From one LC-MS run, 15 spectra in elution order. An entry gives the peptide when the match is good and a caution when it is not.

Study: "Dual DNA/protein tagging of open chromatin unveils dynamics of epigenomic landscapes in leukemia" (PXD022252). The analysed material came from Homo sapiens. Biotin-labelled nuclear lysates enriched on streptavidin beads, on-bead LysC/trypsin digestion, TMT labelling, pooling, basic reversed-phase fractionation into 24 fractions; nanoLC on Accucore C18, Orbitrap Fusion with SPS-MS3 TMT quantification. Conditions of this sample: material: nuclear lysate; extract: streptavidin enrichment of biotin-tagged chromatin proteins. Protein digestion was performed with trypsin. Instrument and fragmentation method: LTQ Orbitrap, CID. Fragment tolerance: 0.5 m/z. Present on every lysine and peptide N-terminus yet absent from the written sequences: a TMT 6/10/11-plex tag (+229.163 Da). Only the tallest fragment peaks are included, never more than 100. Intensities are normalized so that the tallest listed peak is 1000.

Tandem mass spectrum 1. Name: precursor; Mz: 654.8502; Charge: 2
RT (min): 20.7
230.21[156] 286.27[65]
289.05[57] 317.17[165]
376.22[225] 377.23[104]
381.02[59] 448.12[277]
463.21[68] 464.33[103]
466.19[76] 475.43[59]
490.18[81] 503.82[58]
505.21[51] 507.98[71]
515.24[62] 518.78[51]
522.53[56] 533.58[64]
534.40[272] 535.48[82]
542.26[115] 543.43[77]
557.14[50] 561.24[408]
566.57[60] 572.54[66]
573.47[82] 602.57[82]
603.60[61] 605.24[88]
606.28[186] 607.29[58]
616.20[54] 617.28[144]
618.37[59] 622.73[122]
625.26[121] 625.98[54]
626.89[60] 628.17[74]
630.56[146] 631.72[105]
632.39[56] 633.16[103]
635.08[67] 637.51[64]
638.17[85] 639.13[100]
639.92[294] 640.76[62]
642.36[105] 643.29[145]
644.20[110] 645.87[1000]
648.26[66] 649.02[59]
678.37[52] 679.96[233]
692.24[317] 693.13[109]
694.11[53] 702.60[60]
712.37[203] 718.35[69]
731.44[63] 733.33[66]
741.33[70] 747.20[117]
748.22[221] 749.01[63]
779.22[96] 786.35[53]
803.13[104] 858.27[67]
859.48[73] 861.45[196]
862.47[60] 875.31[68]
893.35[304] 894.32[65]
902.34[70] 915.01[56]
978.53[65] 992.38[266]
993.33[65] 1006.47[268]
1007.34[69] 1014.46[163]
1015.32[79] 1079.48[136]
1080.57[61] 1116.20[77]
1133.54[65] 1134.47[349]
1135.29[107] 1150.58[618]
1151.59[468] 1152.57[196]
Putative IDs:
1) SMIMSNIQR [very strong, 99%]
Error: -2.6 ppm
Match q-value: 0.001
From protein: FK506-binding protein 15 (FKBP15, Q5T1M5)
Species: Homo sapiens
Specificity: one end was not made by the enzyme
Fragment annotation: a1 at 289.05, b1 at 317.17, b2 at 448.12, b3 at 561.24, y5 at 617.28, y5 isotope at 618.37, p-H2O²⁺ at 645.87, b4 at 692.24, b4 isotope at 693.13, y6 at 748.22, b5 at 779.22, y7 at 861.45, y7 isotope at 862.47, b6-H2O at 875.31, b6 at 893.35, b6 isotope at 894.32, y8 at 992.38, y8 isotope at 993.33, b7 at 1006.47, b7 isotope at 1007.34, b8 at 1134.47, b8 isotope at 1135.29

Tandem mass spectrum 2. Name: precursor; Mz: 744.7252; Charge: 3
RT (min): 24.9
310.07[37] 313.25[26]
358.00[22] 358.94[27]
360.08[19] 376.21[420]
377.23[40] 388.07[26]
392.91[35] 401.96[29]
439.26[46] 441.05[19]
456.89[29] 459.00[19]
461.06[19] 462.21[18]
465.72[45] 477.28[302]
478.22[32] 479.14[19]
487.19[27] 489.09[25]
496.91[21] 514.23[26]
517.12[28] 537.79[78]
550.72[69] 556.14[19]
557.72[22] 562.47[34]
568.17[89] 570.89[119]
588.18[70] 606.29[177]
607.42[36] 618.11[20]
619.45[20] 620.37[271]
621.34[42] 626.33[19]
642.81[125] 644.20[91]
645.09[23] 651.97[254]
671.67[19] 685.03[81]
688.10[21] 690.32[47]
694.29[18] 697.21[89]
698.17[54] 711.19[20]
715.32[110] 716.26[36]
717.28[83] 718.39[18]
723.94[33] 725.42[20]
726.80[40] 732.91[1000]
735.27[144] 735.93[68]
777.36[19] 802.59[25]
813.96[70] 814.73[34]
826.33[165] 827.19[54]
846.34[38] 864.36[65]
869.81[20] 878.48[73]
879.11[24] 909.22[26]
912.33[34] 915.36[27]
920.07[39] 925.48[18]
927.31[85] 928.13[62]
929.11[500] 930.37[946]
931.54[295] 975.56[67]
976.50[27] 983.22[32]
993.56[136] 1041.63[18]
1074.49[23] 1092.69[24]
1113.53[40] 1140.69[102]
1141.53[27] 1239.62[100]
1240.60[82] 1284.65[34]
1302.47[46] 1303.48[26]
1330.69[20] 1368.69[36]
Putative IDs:
1) SPTEASQPIVEEEETK [very strong, 99%]
Error: -1.7 ppm
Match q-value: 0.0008
From protein: Probable ATP-dependent RNA helicase DDX47 (DDX47, Q9H0S4)
Species: Homo sapiens
Specificity: one end was not made by the enzyme
Fragment annotation: y1 at 376.21, y1 isotope at 377.23, y2 at 477.28, y2 isotope at 478.22, b8²⁺ at 514.23, b9²⁺ at 570.89, y3 at 606.29, y3 isotope at 607.42, b10²⁺ at 620.37, y9-H2O²⁺ at 642.81, b4 at 644.20, b4 isotope at 645.09, y9²⁺ at 651.97, b11²⁺ at 685.03, b5 at 715.32, b5 isotope at 716.26, y4-H2O at 717.28, y4-H2O isotope at 718.39, y4 at 735.27, b13²⁺ at 813.96, y5-H2O at 846.34, y5 at 864.36, b14²⁺ at 878.48, b15²⁺ at 929.11, b7 at 930.37, b7 isotope at 931.54, y6 at 993.56, y7-H2O at 1074.49, b9 at 1140.69, b9 isotope at 1141.53, b10 at 1239.62, b10 isotope at 1240.60, y9-H2O at 1284.65, b11 at 1368.69

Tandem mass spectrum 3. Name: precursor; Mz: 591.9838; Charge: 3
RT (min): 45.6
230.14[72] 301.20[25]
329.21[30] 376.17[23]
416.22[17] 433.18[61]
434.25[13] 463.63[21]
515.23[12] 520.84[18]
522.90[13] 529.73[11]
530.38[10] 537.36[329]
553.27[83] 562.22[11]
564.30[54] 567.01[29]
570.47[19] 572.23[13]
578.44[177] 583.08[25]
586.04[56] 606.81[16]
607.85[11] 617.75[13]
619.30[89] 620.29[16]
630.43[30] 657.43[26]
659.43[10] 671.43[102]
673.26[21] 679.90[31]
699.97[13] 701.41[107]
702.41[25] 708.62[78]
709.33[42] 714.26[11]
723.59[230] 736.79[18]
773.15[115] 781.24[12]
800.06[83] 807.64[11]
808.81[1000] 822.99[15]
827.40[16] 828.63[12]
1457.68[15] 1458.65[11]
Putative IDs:
1) VSVGEFVGEGEGK and a sodium ion in place of a proton (+21.982 Da), position not fixed by the fragments [strong, 90%]
From protein: Double-stranded RNA-binding protein Staufen homolog 1 (STAU1, O95793)
Species: Homo sapiens
Fragment annotation: a1 at 301.20, b1 at 329.21, y1 at 376.17, y2 at 433.18, y2 isotope at 434.25, y7²⁺ at 463.63, y8²⁺ at 537.36, b9²⁺ at 578.44, p-H2O³⁺ at 586.04, y4 at 619.30, y4 isotope at 620.29, y10²⁺ at 630.43, b11²⁺ at 671.43, y11²⁺ at 679.90, b5 at 701.41, b5 isotope at 702.41, y12²⁺ at 723.59, y6 at 827.40

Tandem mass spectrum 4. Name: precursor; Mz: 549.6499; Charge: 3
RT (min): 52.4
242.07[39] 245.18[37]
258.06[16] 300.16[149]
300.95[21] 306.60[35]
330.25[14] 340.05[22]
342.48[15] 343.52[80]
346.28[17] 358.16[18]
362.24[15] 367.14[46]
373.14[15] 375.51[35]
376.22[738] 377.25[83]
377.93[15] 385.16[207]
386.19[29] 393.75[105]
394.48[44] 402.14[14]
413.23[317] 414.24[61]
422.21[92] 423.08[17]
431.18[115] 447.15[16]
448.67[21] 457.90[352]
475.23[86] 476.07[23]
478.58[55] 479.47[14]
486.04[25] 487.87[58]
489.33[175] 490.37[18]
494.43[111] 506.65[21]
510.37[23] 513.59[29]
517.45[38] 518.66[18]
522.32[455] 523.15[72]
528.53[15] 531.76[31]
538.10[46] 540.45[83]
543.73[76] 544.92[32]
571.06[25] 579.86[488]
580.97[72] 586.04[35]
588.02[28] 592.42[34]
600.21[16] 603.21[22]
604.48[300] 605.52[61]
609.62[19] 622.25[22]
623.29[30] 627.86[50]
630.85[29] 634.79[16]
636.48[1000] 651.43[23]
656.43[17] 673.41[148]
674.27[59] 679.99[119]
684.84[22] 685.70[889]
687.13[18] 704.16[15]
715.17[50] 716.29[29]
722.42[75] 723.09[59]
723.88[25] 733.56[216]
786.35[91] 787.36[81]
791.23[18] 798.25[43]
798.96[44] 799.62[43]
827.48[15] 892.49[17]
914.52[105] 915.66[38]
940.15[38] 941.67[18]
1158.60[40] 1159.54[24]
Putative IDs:
1) DLSQLQEN(deam)LK [very strong, 99%]
Error: -0.8 ppm
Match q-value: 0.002
From protein: Cell division cycle and apoptosis regulator protein 1 (CCAR1, Q8IX12)
Species: Homo sapiens
Fragment annotation: y1 at 376.22, y1 isotope at 377.25, b5-H2O²⁺ or b5-NH3²⁺ at 385.16, b5²⁺ at 393.75, y5-H2O²⁺ at 422.21, y5²⁺ at 431.18, b6²⁺ at 457.90, y6²⁺ at 487.87, y2 at 489.33, y2 isotope at 490.37, b7²⁺ at 522.32, b8²⁺ at 579.86, y3 at 604.48, y3 isotope at 605.52, b9²⁺ at 636.48, b4 at 673.41, b4 isotope at 674.27, y4 at 733.56, b5 at 786.35, b6 at 914.52, b6 isotope at 915.66, b8 at 1158.60, b8 isotope at 1159.54

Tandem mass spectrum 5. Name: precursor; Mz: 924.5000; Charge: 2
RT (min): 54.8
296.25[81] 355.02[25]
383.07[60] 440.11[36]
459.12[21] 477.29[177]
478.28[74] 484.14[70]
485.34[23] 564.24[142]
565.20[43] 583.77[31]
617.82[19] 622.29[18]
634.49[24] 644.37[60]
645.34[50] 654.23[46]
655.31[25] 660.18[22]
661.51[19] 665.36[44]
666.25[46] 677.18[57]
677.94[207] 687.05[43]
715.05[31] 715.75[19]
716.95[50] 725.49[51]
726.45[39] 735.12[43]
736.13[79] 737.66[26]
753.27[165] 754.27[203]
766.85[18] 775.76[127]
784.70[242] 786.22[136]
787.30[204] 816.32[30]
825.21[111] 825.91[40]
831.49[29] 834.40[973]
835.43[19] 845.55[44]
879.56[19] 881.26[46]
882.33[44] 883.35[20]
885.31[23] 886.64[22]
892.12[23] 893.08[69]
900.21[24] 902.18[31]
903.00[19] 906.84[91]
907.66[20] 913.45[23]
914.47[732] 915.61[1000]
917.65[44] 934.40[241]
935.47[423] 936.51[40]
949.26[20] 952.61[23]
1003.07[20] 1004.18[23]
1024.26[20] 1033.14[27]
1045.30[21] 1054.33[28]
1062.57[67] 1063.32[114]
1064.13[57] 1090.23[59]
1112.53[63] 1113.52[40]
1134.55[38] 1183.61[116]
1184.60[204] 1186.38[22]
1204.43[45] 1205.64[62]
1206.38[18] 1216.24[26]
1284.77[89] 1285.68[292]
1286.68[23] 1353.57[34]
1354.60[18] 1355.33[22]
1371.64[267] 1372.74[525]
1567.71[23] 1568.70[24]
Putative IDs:
1) IDSVAAQPTATSPVVY [very strong, 99%]
Error: -1.3 ppm
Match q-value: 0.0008
From protein: Nuclear pore complex protein Nup153 (NUP153, P49790)
Species: Homo sapiens
Specificity: one end was not made by the enzyme
Fragment annotation: y4 at 477.29, y4 isotope at 478.28, y5 at 564.24, y5 isotope at 565.20, b4 at 644.37, y6 at 665.36, b6 at 786.22, b7 at 914.47, p-H2O²⁺ at 915.61, y9 at 934.40, y10 at 1062.57, b9 at 1112.53, b9 isotope at 1113.52, b10 at 1183.61, b11 at 1284.77, y13-H2O at 1285.68, b12-H2O at 1353.57, b12 at 1371.64, b14 at 1567.71, b14 isotope at 1568.70

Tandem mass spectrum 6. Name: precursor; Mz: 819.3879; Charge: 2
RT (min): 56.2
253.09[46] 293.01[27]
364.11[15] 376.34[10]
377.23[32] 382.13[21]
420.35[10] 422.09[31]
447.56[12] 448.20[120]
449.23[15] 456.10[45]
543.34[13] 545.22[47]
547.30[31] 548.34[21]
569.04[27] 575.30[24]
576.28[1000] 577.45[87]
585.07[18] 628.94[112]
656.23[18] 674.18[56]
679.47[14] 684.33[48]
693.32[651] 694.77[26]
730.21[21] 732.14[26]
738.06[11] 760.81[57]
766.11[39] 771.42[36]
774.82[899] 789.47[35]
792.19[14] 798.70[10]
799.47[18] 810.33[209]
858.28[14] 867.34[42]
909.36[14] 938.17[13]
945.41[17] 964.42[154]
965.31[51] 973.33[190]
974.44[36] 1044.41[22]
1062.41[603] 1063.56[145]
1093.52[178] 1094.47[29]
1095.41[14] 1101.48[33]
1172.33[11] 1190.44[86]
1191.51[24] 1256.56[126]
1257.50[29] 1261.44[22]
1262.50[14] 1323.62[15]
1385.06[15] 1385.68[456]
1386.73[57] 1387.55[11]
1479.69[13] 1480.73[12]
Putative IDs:
1) FAQPGSFEYEYA [very strong, 99%]
Error: +0.0 ppm
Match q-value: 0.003
From protein: Non-POU domain-containing octamer-binding protein (NONO, Q15233)
Species: Homo sapiens
Specificity: one end was not made by the enzyme
Fragment annotation: y2 at 253.09, b1 at 377.23, y3 at 382.13, b2 at 448.20, b2 isotope at 449.23, y4 at 545.22, b3 at 576.28, b3 isotope at 577.45, y5 at 674.18, b5 at 730.21, a6 at 789.47, p-H2O²⁺ at 810.33, b7 at 964.42, y9-H2O at 1044.41, y9 at 1062.41, y9 isotope at 1063.56, b8 at 1093.52, b8 isotope at 1094.47, y10 at 1190.44, y10 isotope at 1191.51, b9 at 1256.56, b9 isotope at 1257.50, y11 at 1261.44, y11 isotope at 1262.50, b10 at 1385.68, b10 isotope at 1386.73

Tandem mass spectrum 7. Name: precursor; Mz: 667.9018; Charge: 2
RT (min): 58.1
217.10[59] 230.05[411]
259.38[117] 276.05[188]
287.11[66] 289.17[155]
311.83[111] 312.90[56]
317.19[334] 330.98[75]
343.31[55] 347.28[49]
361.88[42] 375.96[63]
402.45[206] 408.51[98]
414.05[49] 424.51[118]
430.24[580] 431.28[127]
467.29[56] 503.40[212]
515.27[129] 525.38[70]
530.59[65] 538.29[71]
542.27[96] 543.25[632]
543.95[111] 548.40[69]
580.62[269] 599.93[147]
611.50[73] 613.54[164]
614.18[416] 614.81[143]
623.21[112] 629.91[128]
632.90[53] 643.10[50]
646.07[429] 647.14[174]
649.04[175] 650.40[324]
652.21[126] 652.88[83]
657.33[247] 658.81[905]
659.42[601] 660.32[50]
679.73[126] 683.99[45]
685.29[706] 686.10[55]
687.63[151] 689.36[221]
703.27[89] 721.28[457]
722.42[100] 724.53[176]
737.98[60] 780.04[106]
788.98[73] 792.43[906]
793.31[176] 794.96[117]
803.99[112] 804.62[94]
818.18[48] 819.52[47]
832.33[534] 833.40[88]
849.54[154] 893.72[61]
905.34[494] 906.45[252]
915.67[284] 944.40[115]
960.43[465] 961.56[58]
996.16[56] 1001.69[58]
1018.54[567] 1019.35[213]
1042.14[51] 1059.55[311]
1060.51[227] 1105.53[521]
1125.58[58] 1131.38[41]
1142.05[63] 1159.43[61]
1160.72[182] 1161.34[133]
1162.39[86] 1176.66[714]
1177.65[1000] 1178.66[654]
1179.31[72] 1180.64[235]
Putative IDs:
1) SLIAAFQVTR [very strong, 99%]
Error: -2.3 ppm
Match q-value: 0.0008
From protein: Replication factor C subunit 5 (RFC5, P40937)
Species: Homo sapiens
Specificity: one end was not made by the enzyme
Fragment annotation: y2 at 276.05, a1 at 289.17, b1 at 317.19, b2 at 430.24, b2 isotope at 431.28, y4 at 503.40, a3 at 515.27, b3-H2O at 525.38, b3 at 543.25, b4 at 614.18, y5 at 650.40, p-H2O²⁺ at 658.81, b5 at 685.29, b5 isotope at 686.10, y6-H2O at 703.27, y6 at 721.28, y6 isotope at 722.42, y7 at 792.43, y7 isotope at 793.31, b6 at 832.33, b6 isotope at 833.40, y8 at 905.34, y8 isotope at 906.45, b7 at 960.43, b7 isotope at 961.56, y9 at 1018.54, y9 isotope at 1019.35, b8 at 1059.55, b8 isotope at 1060.51, b9 at 1160.72

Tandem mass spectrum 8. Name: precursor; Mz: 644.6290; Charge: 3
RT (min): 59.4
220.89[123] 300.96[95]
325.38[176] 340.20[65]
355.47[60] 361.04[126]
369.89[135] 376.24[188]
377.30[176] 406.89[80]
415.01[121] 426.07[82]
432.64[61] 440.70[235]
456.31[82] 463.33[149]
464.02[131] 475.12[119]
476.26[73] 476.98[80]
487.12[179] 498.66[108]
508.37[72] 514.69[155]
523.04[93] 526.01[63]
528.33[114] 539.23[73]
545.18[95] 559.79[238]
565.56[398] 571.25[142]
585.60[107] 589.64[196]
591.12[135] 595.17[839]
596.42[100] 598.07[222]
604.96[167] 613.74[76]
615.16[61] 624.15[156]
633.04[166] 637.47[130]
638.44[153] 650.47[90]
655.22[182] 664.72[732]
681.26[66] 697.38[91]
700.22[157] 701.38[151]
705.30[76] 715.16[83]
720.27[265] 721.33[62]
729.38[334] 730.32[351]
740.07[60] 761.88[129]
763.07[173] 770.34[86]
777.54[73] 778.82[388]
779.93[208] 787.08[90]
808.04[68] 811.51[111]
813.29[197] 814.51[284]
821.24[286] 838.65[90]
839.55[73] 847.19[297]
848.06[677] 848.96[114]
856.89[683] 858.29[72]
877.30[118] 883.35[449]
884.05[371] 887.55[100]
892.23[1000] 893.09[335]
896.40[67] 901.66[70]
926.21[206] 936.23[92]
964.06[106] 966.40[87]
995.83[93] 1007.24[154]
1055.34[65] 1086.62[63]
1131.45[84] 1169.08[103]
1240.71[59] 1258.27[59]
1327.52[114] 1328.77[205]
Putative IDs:
1) ASMMYLENGTPDTAAM [strong, 90%]
Error: -1.3 ppm
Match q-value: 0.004
From protein: Gamma-soluble NSF attachment protein (NAPG, Q99747)
Species: Homo sapiens
Specificity: one end was not made by the enzyme
Fragment annotation: y5 at 508.37, b8²⁺ at 585.60, b9²⁺ at 613.74, b4 at 650.47, b10²⁺ at 664.72, b12²⁺ at 770.34, b5 at 813.29, b13²⁺ at 821.24, b14²⁺ at 856.89, y9 at 877.30, b15²⁺ at 892.23, b7 at 1055.34, b10 at 1327.52

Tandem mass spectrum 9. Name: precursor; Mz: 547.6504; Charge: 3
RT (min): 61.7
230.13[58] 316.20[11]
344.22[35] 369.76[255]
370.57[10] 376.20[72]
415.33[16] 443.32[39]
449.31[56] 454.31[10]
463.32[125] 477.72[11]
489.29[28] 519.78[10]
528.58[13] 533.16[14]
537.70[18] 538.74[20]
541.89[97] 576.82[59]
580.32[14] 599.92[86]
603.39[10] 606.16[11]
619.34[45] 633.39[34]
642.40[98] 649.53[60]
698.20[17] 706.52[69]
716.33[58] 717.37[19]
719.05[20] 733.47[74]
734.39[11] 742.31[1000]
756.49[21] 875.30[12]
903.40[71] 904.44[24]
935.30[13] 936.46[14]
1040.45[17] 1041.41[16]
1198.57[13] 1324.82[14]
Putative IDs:
1) NVPFSELNLK with a sodium ion in place of a proton (+21.982 Da) (unlocalised) [strong, 90%]
From protein: Zinc finger protein 638 (ZNF638, Q14966)
Species: Homo sapiens
Fragment annotation: b1 at 344.22, y1 at 376.20, b2 at 443.32, b6²⁺ at 463.32, y2 at 489.29, p-H2O³⁺ at 541.89, b8²⁺ at 576.82, y8²⁺ at 599.92, b9²⁺ at 633.39, y9²⁺ at 649.53, y4 at 716.33, y4 isotope at 717.37, b5-H2O at 756.49, y8 at 1198.57

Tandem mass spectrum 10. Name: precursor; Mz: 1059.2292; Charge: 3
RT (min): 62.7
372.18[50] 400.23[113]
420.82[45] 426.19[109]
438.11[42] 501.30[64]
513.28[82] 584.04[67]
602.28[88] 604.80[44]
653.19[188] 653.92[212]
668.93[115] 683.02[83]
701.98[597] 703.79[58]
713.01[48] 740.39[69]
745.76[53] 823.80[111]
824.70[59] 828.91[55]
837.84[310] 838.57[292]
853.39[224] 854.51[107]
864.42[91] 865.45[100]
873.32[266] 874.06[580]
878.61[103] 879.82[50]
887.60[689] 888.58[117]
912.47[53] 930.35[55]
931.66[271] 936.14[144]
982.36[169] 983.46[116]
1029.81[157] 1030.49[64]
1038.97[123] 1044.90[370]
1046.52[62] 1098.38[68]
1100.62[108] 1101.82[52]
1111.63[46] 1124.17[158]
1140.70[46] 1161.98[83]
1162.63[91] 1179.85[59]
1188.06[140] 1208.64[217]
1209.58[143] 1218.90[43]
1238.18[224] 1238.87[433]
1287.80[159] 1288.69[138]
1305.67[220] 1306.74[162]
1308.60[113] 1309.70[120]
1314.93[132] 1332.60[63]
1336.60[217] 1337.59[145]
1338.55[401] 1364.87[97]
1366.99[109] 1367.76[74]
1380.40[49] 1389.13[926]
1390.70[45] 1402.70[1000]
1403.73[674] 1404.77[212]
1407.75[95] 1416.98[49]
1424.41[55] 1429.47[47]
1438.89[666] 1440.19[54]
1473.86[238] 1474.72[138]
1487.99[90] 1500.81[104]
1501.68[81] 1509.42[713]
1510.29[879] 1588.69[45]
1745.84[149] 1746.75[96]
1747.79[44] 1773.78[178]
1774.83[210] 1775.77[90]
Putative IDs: no reliable match

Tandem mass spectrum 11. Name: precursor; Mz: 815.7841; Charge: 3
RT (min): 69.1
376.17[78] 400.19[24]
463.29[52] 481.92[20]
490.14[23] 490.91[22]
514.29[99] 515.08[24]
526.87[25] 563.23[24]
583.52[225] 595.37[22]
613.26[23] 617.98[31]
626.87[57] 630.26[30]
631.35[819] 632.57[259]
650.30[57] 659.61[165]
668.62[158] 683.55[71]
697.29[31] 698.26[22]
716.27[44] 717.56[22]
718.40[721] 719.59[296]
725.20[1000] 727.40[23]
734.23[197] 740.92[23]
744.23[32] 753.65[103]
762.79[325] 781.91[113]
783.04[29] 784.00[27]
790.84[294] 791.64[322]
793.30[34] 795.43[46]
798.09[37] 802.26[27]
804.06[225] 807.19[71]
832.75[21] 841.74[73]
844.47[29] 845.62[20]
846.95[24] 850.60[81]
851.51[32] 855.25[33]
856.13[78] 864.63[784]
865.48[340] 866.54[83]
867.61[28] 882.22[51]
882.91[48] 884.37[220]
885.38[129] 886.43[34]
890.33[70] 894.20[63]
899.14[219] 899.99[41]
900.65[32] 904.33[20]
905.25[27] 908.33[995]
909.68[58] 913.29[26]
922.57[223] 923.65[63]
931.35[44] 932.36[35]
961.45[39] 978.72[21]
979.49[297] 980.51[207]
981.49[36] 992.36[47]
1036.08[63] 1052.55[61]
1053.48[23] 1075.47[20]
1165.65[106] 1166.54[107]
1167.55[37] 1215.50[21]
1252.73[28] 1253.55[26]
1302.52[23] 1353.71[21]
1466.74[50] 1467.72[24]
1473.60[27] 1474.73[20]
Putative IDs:
1) GLNPDGTPALSTLGGFSPASK [very strong, 99%]
Error: -0.5 ppm
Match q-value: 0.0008
From protein: Cyclin-L1 (CCNL1, Q9UK58)
Species: Homo sapiens
Fragment annotation: y1 at 376.17, b2 at 400.19, y2 at 463.29, b3 at 514.29, b10²⁺ at 583.52, y4 at 631.35, b12-H2O²⁺ at 668.62, y5 at 718.40, y5 isotope at 719.59, b13-H2O²⁺ at 725.20, b13²⁺ at 734.23, b14-H2O²⁺ at 753.65, b14²⁺ at 762.79, y14²⁺ or b15-H2O²⁺ at 781.91, b15²⁺ at 790.84, b16²⁺ at 864.63, y6 at 865.48, y6 isotope at 866.54, b7 at 884.37, b7 isotope at 885.38, b17-H2O²⁺ at 899.14, b17²⁺ at 908.33, y7 at 922.57, y7 isotope at 923.65, y8 at 979.49, y8 isotope at 980.51, b9 at 1052.55, b9 isotope at 1053.48, b10 at 1165.65, b11 at 1252.73, b11 isotope at 1253.55, b12 at 1353.71, b13 at 1466.74, b13 isotope at 1467.72

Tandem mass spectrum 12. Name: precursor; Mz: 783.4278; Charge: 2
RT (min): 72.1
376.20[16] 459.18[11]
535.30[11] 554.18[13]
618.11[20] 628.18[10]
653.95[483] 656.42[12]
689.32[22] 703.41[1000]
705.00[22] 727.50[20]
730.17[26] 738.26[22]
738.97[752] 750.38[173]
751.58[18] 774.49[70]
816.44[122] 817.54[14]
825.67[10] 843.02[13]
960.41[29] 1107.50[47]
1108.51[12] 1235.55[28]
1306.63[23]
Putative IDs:
1) ASFSQPLFQAVAA [strong, 90%]
Error: -2.7 ppm
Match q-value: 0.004
From protein: Fermitin family homolog 3 (FERMT3, Q86UX7)
Species: Homo sapiens
Specificity: one end was not made by the enzyme
Fragment annotation: y5 at 459.18, b5 at 750.38, p-H2O²⁺ at 774.49, y8 at 816.44, y8 isotope at 817.54, b7 at 960.41, b8 at 1107.50, b8 isotope at 1108.51, b9 at 1235.55, b10 at 1306.63

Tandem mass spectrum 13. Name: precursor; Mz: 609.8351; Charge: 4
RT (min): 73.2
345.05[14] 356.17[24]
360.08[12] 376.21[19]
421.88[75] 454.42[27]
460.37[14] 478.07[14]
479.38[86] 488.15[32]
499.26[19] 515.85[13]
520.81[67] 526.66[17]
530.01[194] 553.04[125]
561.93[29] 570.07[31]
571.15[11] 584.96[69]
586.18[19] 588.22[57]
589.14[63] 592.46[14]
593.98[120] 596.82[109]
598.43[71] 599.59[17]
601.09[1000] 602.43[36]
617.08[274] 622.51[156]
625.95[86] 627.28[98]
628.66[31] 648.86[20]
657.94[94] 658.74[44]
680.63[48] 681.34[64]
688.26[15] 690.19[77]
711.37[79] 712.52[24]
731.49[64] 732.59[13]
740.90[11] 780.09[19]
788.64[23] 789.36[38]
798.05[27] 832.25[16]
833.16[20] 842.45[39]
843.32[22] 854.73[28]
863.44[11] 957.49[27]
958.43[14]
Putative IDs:
1) VAVVLMDTQGAFDSQST(-h2o)VK [weak, 45%]
2) VAVVLMDTQGAFDSQS(-h2o)TVK [very weak, 30%]
3) VAVVLMDTQGAFDS(-h2o)QSTVK [very weak, 5%]
4) VAVVLMDTQGAFD(-h2o)SQSTVK [very weak, 5%]
From protein: Atlastin-3 (ATL3, Q6DD88)
Species: Homo sapiens
Fragment annotation under the best match: b7²⁺ or y7-H2O²⁺ at 479.38, b8²⁺ at 530.01, b9²⁺ at 593.98, b4 at 598.43, b4 isotope at 599.59, y10-H2O²⁺ or y10-NH3²⁺ at 617.08, b10²⁺ at 622.51, y10²⁺ at 625.95, y4-H2O at 627.28, b11²⁺ at 657.94, b5 at 711.37, b5 isotope at 712.52, y13²⁺ at 798.05

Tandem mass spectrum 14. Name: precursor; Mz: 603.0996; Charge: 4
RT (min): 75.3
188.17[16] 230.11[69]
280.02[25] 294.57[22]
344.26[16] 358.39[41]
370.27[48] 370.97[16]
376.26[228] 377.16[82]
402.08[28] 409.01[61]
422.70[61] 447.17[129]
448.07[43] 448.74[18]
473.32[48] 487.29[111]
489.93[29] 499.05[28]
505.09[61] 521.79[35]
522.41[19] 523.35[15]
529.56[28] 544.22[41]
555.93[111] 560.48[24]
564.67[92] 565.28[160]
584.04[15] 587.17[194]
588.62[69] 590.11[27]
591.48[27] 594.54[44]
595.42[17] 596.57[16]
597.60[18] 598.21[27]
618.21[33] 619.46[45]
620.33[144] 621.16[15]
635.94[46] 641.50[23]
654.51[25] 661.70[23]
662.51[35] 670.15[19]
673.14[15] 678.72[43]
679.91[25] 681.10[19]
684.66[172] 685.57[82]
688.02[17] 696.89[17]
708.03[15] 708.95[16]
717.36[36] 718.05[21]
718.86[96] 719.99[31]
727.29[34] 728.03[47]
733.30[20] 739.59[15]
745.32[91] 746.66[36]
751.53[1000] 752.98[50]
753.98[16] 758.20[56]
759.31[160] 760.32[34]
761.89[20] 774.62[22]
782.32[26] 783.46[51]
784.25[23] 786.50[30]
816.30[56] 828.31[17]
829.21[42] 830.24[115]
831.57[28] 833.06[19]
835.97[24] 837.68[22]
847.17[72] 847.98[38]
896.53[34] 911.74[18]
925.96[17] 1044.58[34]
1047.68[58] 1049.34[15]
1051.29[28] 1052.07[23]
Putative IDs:
1) KQEEIDVIQEVLEK with a sodium ion in place of a proton (+21.982 Da); the site is not settled [strong, 90%]
From protein: Midasin (MDN1, Q9NU22)
Species: Homo sapiens
Fragment annotation: y1 at 376.26, y1 isotope at 377.16, b4²⁺ at 487.29, y2 at 505.09, b1 at 587.17, y3 at 618.21, y4 at 717.36, y10²⁺ at 718.86, b9²⁺ at 782.32, y11²⁺ at 783.46

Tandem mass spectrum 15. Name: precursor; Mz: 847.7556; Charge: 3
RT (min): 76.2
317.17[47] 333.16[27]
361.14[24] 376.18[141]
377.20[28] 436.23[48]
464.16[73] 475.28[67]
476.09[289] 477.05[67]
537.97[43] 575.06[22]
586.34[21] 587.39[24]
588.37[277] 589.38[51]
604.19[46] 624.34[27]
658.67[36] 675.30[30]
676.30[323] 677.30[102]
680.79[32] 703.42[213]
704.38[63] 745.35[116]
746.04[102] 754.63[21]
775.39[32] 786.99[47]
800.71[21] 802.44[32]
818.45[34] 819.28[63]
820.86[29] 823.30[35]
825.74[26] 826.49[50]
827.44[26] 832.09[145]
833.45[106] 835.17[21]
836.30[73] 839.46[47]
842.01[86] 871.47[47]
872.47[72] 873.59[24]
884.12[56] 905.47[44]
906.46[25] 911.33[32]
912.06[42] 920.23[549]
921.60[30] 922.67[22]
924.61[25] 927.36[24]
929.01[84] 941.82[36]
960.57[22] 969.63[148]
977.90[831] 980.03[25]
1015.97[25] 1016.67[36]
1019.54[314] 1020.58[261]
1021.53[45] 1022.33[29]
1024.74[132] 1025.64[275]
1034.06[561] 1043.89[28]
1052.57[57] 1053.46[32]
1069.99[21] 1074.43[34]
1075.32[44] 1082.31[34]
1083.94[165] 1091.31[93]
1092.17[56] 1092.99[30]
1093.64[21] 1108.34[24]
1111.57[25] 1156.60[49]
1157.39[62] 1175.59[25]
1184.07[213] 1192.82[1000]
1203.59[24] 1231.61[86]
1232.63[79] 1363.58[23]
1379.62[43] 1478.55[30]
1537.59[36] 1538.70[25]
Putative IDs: no reliable match